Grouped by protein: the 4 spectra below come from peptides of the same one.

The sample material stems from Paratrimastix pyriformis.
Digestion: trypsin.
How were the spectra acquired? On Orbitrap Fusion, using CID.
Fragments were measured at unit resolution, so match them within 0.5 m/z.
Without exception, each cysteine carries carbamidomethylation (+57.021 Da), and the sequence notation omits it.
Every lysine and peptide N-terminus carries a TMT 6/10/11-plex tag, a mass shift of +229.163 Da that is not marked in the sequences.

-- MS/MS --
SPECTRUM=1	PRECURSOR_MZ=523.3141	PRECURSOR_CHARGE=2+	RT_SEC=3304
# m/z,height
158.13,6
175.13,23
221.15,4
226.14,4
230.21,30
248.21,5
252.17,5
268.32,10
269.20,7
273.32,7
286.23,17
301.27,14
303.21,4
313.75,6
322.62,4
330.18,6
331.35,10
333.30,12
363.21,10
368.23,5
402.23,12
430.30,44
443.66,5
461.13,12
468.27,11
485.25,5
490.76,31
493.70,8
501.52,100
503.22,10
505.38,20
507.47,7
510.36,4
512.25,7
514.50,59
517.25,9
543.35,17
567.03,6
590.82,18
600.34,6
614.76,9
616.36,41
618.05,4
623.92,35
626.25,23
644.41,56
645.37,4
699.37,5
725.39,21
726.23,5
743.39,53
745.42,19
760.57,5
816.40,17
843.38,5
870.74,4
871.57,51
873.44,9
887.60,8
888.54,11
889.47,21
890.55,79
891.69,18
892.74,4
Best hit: AELTVQR
Probability: 0.99
Other contenders: none in contention
Peak identities:
  158.13 y1-NH3
  175.13 y1
  252.17 y4 2+
  273.32 a1
  286.23 y2-NH3
  301.27 b1
  303.21 y2
  402.23 y3 or a2
  430.30 b2
  485.25 y4-H2O
  503.22 y4
  514.50 prec-H2O 2+
  543.35 b3
  616.36 y5
  644.41 b4
  645.37 b4 iso1
  725.39 b5-H2O
  726.23 b5-H2O iso1
  743.39 b5
  745.42 y6
  871.57 b6

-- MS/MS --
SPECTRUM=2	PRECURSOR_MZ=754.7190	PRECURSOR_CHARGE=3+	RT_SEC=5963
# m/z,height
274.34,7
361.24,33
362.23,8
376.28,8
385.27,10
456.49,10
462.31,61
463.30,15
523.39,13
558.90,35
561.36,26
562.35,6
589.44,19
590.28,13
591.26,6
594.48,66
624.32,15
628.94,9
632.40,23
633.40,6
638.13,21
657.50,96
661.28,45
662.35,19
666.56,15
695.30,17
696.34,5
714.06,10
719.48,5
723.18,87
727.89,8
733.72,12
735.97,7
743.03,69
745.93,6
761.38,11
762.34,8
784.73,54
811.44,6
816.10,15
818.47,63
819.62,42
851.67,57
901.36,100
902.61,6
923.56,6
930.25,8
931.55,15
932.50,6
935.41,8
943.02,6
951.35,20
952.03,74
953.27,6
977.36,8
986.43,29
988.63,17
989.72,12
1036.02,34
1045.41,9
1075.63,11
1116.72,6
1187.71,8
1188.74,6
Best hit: DSSAAPTADAASGLGEAVTSVR
Probability: 0.99
Other contenders: none in contention
Peak identities:
  274.34 y2
  361.24 y3
  362.23 y3 iso1
  462.31 y4
  463.30 y4 iso1
  523.39 b9 2+
  558.90 b10 2+
  561.36 y5
  594.48 b11 2+
  628.94 b12-H2O 2+
  632.40 y6
  638.13 b12 2+
  657.50 b13-H2O 2+
  661.28 b5
  662.35 b5 iso1
  666.56 b13 2+
  714.06 b14-H2O 2+
  723.18 b14 2+
  761.38 y7
  816.10 b16 2+
  818.47 y8
  819.62 y8 iso1
  851.67 b17 2+
  901.36 b18 2+
  931.55 y9
  932.50 y9 iso1
  988.63 y10
  989.72 y10 iso1
  1045.41 b9
  1075.63 y11
  1116.72 b10
  1187.71 b11
  1188.74 b11 iso1

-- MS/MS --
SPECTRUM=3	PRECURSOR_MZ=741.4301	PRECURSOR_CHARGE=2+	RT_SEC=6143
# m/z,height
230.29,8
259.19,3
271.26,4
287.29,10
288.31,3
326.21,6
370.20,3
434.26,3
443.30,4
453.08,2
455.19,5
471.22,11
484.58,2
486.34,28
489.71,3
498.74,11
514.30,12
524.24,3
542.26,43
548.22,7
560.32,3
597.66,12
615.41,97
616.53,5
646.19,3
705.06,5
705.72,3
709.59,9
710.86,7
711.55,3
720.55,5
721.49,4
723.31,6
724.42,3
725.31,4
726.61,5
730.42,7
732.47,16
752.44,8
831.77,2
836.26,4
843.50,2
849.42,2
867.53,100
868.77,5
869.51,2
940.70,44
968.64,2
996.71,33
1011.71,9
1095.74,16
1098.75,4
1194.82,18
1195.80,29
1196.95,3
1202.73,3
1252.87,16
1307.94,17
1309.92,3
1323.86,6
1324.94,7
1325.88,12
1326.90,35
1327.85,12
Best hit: GPSAPLDEVVLR
Probability: 0.99
Other contenders: none in contention
Peak identities:
  259.19 a1
  271.26 y2-NH3
  287.29 b1
  443.30 a3
  471.22 b3 or y8 2+
  486.34 y4
  514.30 a4
  542.26 b4
  615.41 y5
  616.53 y5 iso1
  730.42 y6
  732.47 prec-H2O 2+
  752.44 b6
  843.50 y7
  867.53 b7
  940.70 y8
  968.64 a8
  996.71 b8
  1011.71 y9
  1095.74 b9
  1098.75 y10
  1194.82 b10
  1195.80 y11
  1196.95 y11 iso1
  1307.94 b11

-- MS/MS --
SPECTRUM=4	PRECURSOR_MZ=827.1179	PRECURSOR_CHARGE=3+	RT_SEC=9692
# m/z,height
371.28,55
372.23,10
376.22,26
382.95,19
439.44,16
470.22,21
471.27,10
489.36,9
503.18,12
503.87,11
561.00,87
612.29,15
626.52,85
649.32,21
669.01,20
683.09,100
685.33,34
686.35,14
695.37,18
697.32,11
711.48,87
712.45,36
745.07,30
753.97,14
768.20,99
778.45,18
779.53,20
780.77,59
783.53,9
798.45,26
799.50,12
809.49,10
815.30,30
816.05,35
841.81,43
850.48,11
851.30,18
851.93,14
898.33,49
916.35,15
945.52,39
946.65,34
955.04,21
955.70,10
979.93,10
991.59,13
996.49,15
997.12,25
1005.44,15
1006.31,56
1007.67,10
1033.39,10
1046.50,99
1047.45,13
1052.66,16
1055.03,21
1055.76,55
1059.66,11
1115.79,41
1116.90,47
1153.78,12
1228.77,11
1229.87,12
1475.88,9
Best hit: GAGPHDIQDMLGLFINTVPVR
Probability: 0.99
Other contenders: none in contention
Peak identities:
  371.28 y3
  372.23 y3 iso1
  382.95 b6 2+
  439.44 b7 2+
  470.22 y4
  503.18 b8 2+
  561.00 b9 2+
  626.52 b10 2+
  649.32 b5
  683.09 b11 2+
  685.33 y6
  686.35 y6 iso1
  711.48 b12 2+
  768.20 b13 2+
  798.45 y7
  799.50 y7 iso1
  841.81 b14 2+
  898.33 b15 2+
  916.35 y16 2+
  945.52 y8
  955.04 b16 2+
  996.49 b17-H2O 2+
  1005.44 b8 or b17 2+
  1033.39 y18 2+
  1052.66 y19-H2O 2+
  1055.03 b18 2+
  1228.77 y11

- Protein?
  Linear gramicidin synthase subunit C (PAPYR_2616, A0ABQ8UQN4).